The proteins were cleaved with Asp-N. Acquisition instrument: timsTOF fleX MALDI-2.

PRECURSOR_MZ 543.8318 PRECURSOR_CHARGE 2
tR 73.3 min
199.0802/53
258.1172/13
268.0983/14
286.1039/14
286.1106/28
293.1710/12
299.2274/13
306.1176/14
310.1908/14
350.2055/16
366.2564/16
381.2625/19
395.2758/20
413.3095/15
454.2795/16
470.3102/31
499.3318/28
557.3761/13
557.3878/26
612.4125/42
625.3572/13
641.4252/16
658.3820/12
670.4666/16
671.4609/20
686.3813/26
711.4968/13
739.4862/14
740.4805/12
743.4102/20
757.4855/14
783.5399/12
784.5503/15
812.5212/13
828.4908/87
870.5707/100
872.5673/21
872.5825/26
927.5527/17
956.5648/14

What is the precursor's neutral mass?
Computed: 1085.649 Da. Method: (m/z − 1.00728) × 2.

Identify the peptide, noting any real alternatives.
DTSLIRGLVL (prob. 99%)

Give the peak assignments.
870.5707 [y(8)], 470.3102 [SLIR internal], 686.3813 [b(6)], 743.4102 [b(7)], 670.4666 [y(6)], 286.1039 [b(3)-H2O], 557.3761 [y(5)], 658.3820 [a(6)], 783.5399 [y(7)]

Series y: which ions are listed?
y5, y6, y7 and y8.

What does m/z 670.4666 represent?
It is y(6) at m/z 670.4666: the last 6 residues (IRGLVL), charge 1+.

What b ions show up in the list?
b6 and b7.